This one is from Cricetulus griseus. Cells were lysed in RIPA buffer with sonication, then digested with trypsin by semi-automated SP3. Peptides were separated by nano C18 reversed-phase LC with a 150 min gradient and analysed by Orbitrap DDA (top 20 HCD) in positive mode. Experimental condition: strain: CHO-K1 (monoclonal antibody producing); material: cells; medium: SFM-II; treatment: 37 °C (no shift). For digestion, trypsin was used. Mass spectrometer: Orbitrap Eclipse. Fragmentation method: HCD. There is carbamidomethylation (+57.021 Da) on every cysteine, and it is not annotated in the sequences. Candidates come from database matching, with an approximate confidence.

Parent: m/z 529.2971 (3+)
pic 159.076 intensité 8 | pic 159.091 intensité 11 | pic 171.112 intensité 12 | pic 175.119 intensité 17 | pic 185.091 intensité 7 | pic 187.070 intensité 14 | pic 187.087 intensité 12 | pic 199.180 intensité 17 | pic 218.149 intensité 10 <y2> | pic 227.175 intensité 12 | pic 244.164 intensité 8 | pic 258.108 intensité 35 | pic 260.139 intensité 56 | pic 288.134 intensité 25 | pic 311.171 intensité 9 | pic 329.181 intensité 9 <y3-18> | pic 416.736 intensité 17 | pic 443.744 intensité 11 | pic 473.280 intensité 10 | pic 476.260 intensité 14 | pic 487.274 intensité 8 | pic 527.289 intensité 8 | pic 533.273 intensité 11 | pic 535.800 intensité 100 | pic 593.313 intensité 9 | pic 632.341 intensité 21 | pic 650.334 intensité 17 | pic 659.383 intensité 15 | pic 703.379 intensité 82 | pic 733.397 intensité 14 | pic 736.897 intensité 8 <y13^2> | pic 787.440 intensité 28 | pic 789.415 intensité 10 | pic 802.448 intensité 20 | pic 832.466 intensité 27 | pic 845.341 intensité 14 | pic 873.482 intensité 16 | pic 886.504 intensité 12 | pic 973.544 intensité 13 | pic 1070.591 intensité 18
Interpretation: LDKEQAALEKLEAK, tentative
Precursor neutral mass: 1584.869 Da